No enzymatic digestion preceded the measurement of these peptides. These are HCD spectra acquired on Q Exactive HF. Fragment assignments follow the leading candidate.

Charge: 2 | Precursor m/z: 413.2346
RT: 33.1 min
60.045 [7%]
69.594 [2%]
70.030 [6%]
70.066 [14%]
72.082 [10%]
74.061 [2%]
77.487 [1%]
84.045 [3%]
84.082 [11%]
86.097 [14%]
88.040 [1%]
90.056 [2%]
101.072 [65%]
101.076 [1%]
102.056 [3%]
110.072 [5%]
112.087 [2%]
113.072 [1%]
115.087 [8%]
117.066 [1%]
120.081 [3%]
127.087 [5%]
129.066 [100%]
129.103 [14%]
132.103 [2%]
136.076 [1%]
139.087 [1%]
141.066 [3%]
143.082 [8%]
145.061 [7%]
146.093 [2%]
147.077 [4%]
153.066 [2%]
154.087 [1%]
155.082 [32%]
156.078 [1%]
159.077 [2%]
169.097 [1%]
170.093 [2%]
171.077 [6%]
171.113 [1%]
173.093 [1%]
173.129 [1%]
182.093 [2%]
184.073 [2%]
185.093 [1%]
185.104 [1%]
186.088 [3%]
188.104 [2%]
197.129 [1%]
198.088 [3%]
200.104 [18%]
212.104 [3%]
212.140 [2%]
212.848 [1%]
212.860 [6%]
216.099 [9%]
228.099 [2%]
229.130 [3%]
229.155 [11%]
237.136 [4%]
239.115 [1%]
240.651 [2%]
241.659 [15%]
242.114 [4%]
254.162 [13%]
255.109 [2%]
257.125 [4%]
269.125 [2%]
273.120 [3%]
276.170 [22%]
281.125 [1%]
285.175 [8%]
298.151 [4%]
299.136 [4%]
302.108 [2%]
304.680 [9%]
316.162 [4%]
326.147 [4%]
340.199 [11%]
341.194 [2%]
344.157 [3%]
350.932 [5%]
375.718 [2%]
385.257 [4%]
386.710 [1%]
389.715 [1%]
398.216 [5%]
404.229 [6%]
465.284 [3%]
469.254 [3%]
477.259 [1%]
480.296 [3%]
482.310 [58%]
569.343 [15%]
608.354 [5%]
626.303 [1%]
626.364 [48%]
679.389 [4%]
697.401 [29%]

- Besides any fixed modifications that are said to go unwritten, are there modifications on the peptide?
  The answer is no.

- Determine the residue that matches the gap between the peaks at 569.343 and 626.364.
  Gap: 57.021 | Match: glycine (G) | Residue mass: 57.021

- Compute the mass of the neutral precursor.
  Subtract 1.00728 from the m/z and multiply the result by 2: 824.455 Da.

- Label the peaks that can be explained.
  60.045 is immonium S; 70.066 is immonium P; 86.097 is immonium L/I; 101.072 is a2; 112.087 is immonium R-NH3; 115.087 is internal AA-CO; 117.066 is internal GS-CO; 129.066 is b2; 132.103 is y1; 143.082 is internal AA; 145.061 is internal GS; 182.093 is b3-H2O; 185.093 is internal SP; 198.088 is internal AGS-H2O; 200.104 is b3; 216.099 is internal AGS; 229.130 is a4; 229.155 is y2; 239.115 is b4-H2O; 241.659 is y4++; 242.114 is internal GSP; 254.162 is internal PR; 257.125 is b4; 276.170 is y5-H2O++; 285.175 is y5++; 304.680 is y6-H2O++; 316.162 is a5; 326.147 is b5-H2O; 340.199 is y7-H2O++; 341.194 is internal SPR; 344.157 is b5; 375.718 is y8-H2O++; 385.257 is y3; 398.216 is internal GSPR; 404.229 is precursor-H2O++; 465.284 is y4-NH3; 482.310 is y4; 569.343 is y5; 608.354 is y6-H2O; 626.364 is y6; 679.389 is y7-H2O; 697.401 is y7

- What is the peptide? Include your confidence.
  GAAGSPRPL (99%)

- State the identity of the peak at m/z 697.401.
  For m/z 697.401, the assignment is y7: the last 7 residues (AGSPRPL), charge 1+.